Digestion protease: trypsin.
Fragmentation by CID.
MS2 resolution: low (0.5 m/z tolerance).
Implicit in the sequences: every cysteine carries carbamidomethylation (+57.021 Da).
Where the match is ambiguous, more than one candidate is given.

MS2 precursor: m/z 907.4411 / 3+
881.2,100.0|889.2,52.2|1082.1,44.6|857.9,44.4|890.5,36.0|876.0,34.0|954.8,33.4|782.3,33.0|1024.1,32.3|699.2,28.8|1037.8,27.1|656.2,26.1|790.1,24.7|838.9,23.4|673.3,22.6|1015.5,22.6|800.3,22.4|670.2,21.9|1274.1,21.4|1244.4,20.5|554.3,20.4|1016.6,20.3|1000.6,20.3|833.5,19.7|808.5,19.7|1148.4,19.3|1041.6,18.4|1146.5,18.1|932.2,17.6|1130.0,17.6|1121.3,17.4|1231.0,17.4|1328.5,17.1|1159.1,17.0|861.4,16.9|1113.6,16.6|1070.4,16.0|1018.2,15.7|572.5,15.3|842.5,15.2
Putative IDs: {"IMTLVDPN(deam)GQGTVTFQSFIDFMTR as its M+1 isotope": "30%"}
Peak labels: y4 = 554.3 | b6 = 673.3 | y6 = 782.3 | y15(2+) = 889.2 | y18(2+) = 1024.1 | b10 = 1070.4